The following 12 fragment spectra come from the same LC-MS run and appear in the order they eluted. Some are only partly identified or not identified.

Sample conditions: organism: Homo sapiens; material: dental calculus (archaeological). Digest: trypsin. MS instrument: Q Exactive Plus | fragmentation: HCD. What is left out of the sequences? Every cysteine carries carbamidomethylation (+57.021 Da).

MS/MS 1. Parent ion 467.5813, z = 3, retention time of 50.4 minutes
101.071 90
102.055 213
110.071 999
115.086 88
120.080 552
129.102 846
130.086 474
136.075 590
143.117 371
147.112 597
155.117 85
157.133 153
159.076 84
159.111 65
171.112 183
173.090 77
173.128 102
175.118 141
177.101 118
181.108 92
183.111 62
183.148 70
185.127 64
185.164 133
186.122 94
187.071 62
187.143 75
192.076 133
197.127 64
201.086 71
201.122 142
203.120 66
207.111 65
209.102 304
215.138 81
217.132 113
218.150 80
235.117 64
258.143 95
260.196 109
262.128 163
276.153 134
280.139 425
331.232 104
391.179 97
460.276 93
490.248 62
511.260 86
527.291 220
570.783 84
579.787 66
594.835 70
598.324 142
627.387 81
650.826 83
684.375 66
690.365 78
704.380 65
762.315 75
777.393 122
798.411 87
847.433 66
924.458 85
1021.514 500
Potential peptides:
1) VAAHPFSTEEALK with an M+1 precursor (confidence 99%)
PTMs: none
Cleavages seen: 11 of 12
Fragment assignments:
y1 147.112
y2 260.196
y3 331.232
y4 460.276
y6 690.365
y7 777.393
y8 924.458
y9 1021.514
y9²⁺ 511.260
y10²⁺ 579.787
y12²⁺ 650.826
b2 171.112
y1-H2O 129.102
y1-NH3 130.086
y10-H2O²⁺ 570.783
a2 143.117
int AL-CO 157.133
int EA-CO 173.090
int AH-CO 181.108
int AL 185.127
int EA 201.086
int AH 209.102
int HP 235.117
int AAH 280.139
immonium E 102.055
immonium H 110.071
immonium F 120.080

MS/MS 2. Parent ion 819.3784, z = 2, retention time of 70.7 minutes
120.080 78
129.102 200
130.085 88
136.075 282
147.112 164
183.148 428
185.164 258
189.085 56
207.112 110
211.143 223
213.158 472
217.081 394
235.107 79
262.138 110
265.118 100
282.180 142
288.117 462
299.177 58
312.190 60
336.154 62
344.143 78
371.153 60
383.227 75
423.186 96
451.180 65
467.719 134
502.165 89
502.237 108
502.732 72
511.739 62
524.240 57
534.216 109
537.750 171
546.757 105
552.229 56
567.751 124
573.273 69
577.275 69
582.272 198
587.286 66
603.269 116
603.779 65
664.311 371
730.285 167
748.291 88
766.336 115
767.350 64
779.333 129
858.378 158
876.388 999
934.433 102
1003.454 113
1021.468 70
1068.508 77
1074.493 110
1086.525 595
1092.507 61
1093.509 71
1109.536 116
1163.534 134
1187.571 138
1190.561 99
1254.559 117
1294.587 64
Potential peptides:
1) TDAYTPLPN(deam)SSDLDK (confidence 99%)
PTMs: deamidation on N9
Mass error: -2.8 ppm
Cleavages seen: 10 of 14
Fragment assignments:
y1 147.112
y2 262.138
y5 577.275
y6 664.311
y7 779.333
y8 876.388
y10 1086.525
y11 1187.571
b2 217.081
b3 288.117
b4 451.180
b5 552.229
y1-H2O 129.102
y1-NH3 130.085
y8-H2O 858.378
y10-H2O 1068.508
b5-H2O 534.216
a2 189.085
a4 423.186
int PL-CO 183.148
int AY-CO 207.112
int PL 211.143
int AY 235.107
int YT 265.118
int TPL 312.190
int AYT 336.154
int DLD 344.143
immonium Y 136.075

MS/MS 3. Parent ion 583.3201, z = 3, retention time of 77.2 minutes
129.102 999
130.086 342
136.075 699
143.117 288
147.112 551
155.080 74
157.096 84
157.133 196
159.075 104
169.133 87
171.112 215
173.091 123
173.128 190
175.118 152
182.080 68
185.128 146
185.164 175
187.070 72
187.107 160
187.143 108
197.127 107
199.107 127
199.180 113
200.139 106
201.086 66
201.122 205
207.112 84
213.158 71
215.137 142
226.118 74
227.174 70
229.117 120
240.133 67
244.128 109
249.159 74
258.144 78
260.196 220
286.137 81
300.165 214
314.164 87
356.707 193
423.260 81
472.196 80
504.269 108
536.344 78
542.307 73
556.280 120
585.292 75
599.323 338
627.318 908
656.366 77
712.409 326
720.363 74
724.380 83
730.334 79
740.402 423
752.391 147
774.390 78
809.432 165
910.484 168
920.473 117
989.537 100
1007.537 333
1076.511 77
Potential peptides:
1) AVDRNAIPTGTDLYLK with an M+1 precursor (confidence 99%)
PTMs: none
Cleavages seen: 11 of 15
Fragment assignments:
y1 147.112
y2 260.196
y3 423.260
y4 536.344
y7 809.432
y8 910.484
y9 1007.537
y9²⁺ 504.269
b2 171.112
b3 286.137
b5 556.280
b6 627.318
b6²⁺ 314.164
b7 740.402
y1-H2O 129.102
y1-NH3 130.086
a2 143.117
a3 258.144
a6 599.323
a7 712.409
int AI-CO 157.133
int TG 159.075
int AI 185.128
int PT 199.107
int DL-CO 201.122
int DL 229.117
immonium Y 136.075

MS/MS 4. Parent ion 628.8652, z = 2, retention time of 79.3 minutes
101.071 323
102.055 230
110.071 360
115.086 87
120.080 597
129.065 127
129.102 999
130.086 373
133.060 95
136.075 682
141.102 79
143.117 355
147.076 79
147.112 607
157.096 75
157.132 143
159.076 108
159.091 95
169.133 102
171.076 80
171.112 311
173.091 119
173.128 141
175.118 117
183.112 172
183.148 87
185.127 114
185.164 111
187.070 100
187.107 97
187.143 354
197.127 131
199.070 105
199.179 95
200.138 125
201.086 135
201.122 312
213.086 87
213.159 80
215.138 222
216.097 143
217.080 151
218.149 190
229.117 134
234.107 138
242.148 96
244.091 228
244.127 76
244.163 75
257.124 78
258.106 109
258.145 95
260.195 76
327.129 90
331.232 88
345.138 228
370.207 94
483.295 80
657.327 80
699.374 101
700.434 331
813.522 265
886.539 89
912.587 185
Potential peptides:
1) TN(deam)QVIGQALLAK (confidence 90%)
2) TNQ(deam)VIGQALLAK (confidence 10%)
Localization is not certain.
PTMs: deamidation on N2
Mass error: +1.8 ppm
Cleavages seen: 7 of 11
Fragment assignments, assuming the first:
y1 147.112
y2 218.149
y3 331.232
y7 700.434
y8 813.522
y9 912.587
b2 217.080
b3 345.138
y1-H2O 129.102
y1-NH3 130.086
y2-H2O 200.138
y2-NH3 201.122
b2-H2O 199.070
b3-H2O 327.129
int GQA 257.124
int IGQA 370.207
immonium Q 101.071

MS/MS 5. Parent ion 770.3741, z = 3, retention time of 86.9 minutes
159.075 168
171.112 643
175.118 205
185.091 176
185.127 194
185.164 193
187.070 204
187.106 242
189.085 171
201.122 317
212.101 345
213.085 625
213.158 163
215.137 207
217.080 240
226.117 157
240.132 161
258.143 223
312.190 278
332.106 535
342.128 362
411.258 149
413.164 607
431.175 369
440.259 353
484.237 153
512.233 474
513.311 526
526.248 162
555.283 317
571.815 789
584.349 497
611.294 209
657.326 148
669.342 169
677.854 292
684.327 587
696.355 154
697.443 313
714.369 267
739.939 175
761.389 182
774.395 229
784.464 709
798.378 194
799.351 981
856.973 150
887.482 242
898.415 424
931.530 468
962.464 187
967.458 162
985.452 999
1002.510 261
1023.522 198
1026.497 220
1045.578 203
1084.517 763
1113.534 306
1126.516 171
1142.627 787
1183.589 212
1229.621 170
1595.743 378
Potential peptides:
1) AVSEDVLPDEAVVSVDEN(deam)GHVK (confidence 99%)
PTMs: deamidation on N18
Mass error: -2.8 ppm
Cleavages seen: 11 of 21
Fragment assignments:
y4 440.259
y5 555.283
y6 684.327
y7 799.351
y8 898.415
y9 985.452
y10 1084.517
y11 1183.589
y15 1595.743
y15²⁺ 798.378
b2 171.112
b3 258.143
b7 714.369
b11 1126.516
b3-H2O 240.132
b7-H2O 696.355
int SED 332.106
int PDE 342.128
int PDEA 413.164
int VSED 431.175
int PDEAV 512.233

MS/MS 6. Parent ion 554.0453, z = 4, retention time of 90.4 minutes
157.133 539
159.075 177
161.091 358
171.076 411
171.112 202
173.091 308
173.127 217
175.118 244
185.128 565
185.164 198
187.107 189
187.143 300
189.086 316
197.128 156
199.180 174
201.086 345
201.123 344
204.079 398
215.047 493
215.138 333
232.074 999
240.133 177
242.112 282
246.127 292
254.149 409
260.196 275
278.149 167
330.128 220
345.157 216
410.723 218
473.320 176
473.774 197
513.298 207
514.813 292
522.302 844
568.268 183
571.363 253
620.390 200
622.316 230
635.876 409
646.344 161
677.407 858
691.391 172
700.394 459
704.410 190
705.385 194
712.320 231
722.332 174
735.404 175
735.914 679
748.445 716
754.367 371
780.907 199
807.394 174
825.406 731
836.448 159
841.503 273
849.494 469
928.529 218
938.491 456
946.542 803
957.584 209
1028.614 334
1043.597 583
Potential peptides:
1) ACLASVTTHDLPPTAGFLRGK with an M+1 precursor (confidence 90%)
PTMs: only the fixed ones
Cleavages seen: 9 of 20
Fragment assignments:
y4 473.320
y5 620.390
y6 677.407
y7 748.445
y8 849.494
y9 946.542
y9²⁺ 473.774
y10 1043.597
y10²⁺ 522.302
b2 232.074
b3 345.157
y2-NH3 187.107
y9-H2O 928.529
y10-H2O²⁺ 513.298
a2 204.079

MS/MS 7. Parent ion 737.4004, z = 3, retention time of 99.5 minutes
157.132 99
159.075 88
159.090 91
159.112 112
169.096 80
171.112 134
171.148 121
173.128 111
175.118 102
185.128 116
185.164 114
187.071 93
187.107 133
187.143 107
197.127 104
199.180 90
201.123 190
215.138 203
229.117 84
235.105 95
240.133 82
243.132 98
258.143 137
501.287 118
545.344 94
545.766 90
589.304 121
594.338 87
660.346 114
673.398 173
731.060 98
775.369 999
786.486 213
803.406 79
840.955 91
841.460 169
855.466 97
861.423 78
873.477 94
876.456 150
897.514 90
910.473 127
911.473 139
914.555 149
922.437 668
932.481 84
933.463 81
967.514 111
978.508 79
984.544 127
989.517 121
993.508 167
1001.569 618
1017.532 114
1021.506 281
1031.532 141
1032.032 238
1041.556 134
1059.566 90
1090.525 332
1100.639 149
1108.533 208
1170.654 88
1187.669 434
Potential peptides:
1) RVGFEADFVSVSQLQRLEK with an M+2 precursor (confidence 99%)
PTMs: none
Cleavages seen: 12 of 18
Fragment assignments:
y4 545.344
y5 673.398
y6 786.486
y8 1001.569
y8²⁺ 501.287
y9 1100.639
y10 1187.669
y10²⁺ 594.338
b5 589.304
b6 660.346
b7 775.369
b8 922.437
b9 1021.506
b10 1108.533
b16²⁺ 910.473
b18²⁺ 1031.532
y2-H2O 258.143
y7-NH3 897.514
y8-NH3 984.544
y10-NH3 1170.654
y18-H2O²⁺ 1017.532
b10-H2O 1090.525
b10-H2O²⁺ 545.766
a9 993.508
parent-NH3³⁺ 731.060
int AD-CO 159.075
int VS-CO 159.112
int VS-H2O 169.096
int AD 187.071
int VS 187.107
int LE-CO 215.138
int LE 243.132
b18²⁺+i 1032.032

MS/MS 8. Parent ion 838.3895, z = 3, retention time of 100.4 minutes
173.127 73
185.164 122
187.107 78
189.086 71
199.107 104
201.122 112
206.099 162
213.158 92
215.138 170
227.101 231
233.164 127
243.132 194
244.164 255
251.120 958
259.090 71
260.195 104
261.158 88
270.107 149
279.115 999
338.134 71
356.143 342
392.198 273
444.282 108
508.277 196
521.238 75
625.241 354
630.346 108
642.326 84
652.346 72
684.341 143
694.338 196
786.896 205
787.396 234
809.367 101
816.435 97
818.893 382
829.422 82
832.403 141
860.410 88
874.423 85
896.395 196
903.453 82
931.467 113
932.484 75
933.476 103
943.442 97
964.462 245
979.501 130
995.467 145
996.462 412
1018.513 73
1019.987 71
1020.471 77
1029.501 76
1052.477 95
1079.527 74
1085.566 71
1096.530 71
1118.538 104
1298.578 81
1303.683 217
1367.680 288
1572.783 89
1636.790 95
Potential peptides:
1) MFIEPEEPGDPFKVSDADTM(ox)LK with an M+1 precursor (confidence 99%)
PTMs: oxidation on M20
Cleavages seen: 11 of 21
Fragment assignments:
y2 260.195
y4 508.277
y6 694.338
y7 809.367
y8 896.395
y9 995.467
y12 1367.680
y12²⁺ 684.341
y15 1636.790
y15²⁺ 818.893
y18²⁺ 996.462
b2 279.115
b3 392.198
b4 521.238
y4-CH4SO 444.282
y6-CH4SO 630.346
y8-CH4SO 832.403
y9-CH4SO 931.467
y12-CH4SO 1303.683
y12-CH4SO²⁺ 652.346
y15-CH4SO 1572.783
y15-CH4SO²⁺ 786.896
y18-CH4SO²⁺ 964.462
y19-NH3²⁺ 1052.477
a2 251.120
int VS 187.107
int EP-CO 199.107
int IE-CO 215.138
int EP 227.101
int FI-CO 233.164
int IE 243.132
int EE 259.090
int FI 261.158
int PGD 270.107
int EPE-H2O 338.134
int EPE 356.143
int PEEPGD 625.241
y15-CH4SO²⁺+i 787.396

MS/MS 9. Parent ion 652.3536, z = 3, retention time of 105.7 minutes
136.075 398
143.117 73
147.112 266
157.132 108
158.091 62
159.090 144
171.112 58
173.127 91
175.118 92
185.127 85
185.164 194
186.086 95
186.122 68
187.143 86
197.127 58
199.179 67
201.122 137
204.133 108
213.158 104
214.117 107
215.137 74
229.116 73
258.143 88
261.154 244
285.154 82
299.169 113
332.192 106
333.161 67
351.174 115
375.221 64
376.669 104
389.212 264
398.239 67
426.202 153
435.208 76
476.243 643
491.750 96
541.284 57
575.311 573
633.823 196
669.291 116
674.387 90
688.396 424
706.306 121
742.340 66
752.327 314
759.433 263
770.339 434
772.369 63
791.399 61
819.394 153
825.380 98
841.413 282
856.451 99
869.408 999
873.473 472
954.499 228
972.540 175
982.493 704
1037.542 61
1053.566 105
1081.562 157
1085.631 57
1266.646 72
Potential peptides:
1) RYEGYTVLVNALVSGAGGK with an M+1 precursor (confidence 99%)
PTMs: none
Cleavages seen: 14 of 18
Fragment assignments:
y1 147.112
y2 204.133
y3 261.154
y4 332.192
y5 389.212
y6 476.243
y7 575.311
y8 688.396
y9 759.433
y10 873.473
y11 972.540
y12 1085.631
b5 669.291
b6 770.339
b7 869.408
b7²⁺ 435.208
b8 982.493
b8²⁺ 491.750
b9 1081.562
b9²⁺ 541.284
b11 1266.646
b11²⁺ 633.823
y2-H2O 186.122
y10-NH3 856.451
b6-H2O 752.327
b6-H2O²⁺ 376.669
b7-H2O²⁺ 426.202
a7 841.413
a8 954.499
a9 1053.566
int AL-CO 157.132
int NA-CO 158.091
int TV-CO 173.127
int AL 185.127
int VL-CO 185.164
int NA 186.086
int TV 201.122
int VL 213.158
int VN 214.117
int VNA 285.154
int NAL 299.169
int LVNA 398.239
immonium Y 136.075

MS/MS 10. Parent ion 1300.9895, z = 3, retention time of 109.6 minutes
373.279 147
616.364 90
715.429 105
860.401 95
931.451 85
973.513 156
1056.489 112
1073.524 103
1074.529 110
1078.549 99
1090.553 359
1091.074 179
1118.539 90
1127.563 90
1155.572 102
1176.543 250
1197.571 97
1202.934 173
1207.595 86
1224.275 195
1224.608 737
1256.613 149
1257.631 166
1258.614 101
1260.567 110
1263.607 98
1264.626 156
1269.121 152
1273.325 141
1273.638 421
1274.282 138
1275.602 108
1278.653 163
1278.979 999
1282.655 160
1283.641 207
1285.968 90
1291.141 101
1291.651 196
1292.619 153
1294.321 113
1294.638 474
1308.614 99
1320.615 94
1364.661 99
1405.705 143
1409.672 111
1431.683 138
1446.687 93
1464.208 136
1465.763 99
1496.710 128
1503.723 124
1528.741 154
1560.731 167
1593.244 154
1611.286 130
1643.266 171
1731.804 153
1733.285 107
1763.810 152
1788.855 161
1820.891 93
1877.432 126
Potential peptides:
1) LDGYAMRAPVP(ox)TGSATDLTFTASRETTVEEVNEILK with an M+2 precursor (confidence 30%)
2) LDGYAM(ox)RAPVPTGSATDLTFTASRETTVEEVNEILK with an M+2 precursor (confidence 25%)
Localization is not certain.
Fragment assignments, assuming the first:
y3 373.279
y5 616.364
y6 715.429
y8 973.513
y19²⁺ 1090.553
y34³⁺ 1224.275
b10 1074.529
b15 1503.723
b17²⁺ 860.401
b33²⁺ 1763.810
y11-NH3 1257.631
y23-NH3²⁺ 1269.121
b22-NH3²⁺ 1118.539
parent-H2O³⁺ 1294.321
parent-NH3³⁺ 1294.638
y34³⁺+i 1224.608

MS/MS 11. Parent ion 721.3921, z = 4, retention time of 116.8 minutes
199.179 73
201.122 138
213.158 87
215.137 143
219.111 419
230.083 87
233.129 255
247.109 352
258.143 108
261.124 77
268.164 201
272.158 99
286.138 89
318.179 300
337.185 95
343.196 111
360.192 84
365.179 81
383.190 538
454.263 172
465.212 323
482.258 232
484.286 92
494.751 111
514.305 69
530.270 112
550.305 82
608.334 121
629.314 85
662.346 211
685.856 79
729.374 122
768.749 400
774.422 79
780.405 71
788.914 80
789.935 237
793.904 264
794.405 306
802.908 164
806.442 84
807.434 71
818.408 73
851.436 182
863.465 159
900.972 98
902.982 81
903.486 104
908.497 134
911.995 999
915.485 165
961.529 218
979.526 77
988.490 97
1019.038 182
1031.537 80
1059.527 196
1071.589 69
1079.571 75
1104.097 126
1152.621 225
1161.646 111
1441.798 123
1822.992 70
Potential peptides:
1) AFVM(ox)IPGIDVPFHSAVLRPGVPAFAEK with an M+1 precursor (confidence 98%)
PTMs: oxidation on M4
Cleavages seen: 14 of 26
Fragment assignments:
y6 662.346
y9 915.485
y10 1071.589
y14 1441.798
y15²⁺ 789.935
y16²⁺ 863.465
y17 1822.992
y17²⁺ 911.995
y17³⁺ 608.334
y18²⁺ 961.529
y19²⁺ 1019.038
y21²⁺ 1104.097
y22²⁺ 1152.621
y22³⁺ 768.749
y23³⁺ 806.442
b2 219.111
b3 318.179
b4 465.212
y2-H2O 258.143
y17-H2O²⁺ 902.982
y17-NH3²⁺ 903.486
int VL 213.158
int M(ox)I-CO 233.129
int VM(ox) 247.109
int M(ox)I 261.124
int IPG 268.164
int GID 286.138
int VM(ox)I 360.192
int PGID 383.190
int PGIDV 482.258

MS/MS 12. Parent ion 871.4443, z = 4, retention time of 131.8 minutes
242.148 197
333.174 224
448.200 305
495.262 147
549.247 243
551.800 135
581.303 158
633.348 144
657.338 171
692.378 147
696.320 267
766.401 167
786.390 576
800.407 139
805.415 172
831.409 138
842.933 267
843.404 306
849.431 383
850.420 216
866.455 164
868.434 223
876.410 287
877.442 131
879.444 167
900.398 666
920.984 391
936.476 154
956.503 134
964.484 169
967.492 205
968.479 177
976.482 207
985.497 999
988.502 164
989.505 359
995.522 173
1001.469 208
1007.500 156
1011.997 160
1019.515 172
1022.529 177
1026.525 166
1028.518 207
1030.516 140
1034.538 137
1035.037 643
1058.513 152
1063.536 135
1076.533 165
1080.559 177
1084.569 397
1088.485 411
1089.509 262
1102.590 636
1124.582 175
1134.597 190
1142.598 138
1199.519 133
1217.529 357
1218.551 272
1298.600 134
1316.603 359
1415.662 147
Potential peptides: not identified